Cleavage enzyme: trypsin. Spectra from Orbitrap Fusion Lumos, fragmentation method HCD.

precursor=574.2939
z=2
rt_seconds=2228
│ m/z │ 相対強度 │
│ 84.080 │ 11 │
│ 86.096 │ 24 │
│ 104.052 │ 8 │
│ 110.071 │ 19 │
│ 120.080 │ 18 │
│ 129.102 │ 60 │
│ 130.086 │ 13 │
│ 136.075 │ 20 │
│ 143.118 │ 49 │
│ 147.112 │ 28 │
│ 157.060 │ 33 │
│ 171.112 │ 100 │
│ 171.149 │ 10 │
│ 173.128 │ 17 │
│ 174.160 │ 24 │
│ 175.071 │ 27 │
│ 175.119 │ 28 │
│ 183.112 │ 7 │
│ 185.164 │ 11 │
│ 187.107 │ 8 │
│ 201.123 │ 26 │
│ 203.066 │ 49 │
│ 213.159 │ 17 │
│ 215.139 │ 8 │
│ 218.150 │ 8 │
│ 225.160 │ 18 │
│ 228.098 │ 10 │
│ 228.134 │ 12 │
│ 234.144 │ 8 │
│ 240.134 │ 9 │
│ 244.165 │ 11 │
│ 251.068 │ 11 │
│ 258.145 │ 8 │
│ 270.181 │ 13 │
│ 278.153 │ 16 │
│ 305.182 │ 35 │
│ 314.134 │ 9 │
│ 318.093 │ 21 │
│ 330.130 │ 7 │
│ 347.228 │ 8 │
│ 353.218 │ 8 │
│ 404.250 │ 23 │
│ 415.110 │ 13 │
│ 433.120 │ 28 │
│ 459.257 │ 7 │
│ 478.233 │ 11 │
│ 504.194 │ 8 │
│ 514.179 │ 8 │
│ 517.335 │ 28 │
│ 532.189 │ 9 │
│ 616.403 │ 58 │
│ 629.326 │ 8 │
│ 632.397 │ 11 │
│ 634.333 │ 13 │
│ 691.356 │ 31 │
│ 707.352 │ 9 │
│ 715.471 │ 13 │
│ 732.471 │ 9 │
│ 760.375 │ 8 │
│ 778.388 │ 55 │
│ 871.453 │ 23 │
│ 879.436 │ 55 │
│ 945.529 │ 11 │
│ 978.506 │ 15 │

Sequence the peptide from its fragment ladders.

Precursor (2+) at m/z 574.2939: neutral mass 1146.573 Da.

With water plus a proton (19.018) as the starting point, the y ladder from the C-terminus reads:
y1 147.112: +128.094 = K
y2 218.150: +71.038 = A
y3 305.182: +87.032 = S
y4 404.250: +99.068 = V
y5 517.335: +113.085 = L/I
y6 616.403: +99.068 = V
y7 715.471: +99.068 = V
y9 945.529: +230.058 = maybe D + D
From: last y ion; to: whole peptide (MH+); difference: 202.05 = possibly D + S (order not shown)

Reading the b ions from the N-terminus, with a proton (1.007) as the start:
b2 203.066: +202.059 = possibly A + M, or C + V, or D + S (order not shown)
b3 318.093: +115.027 = D
b4 433.120: +115.027 = D
b5 532.189: +99.069 = V

The steps fix (202.059 Da)DDVVLVSAK, where a mass stands for residues that they leave open. L = Leu or Ile.

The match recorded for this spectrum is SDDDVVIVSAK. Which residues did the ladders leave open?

- SD: calculated 202.059, observed 202.059
Total: 1146.577 Da calculated, 1146.573 Da from the precursor.

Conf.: 0.99
Ion assignments: 129.102 is y1-H2O, 616.403 is y6, 203.066 is b2, 305.182 is y3, 147.112 is y1, 517.335 is y5, 433.120 is b4, 175.071 is a2, 201.123 is y2-NH3, 86.096 is imm L/I, 404.250 is y4, 318.093 is b3, 715.471 is y7, 415.110 is b4-H2O, 130.086 is y1-NH3, 84.080 is imm K-NH3, 945.529 is y9, 532.189 is b5, 240.134 is internal-VSA-H2O, 258.145 is internal-VSA, 218.150 is y2, 504.194 is a5, 514.179 is b5-H2O, 330.130 is internal-DDV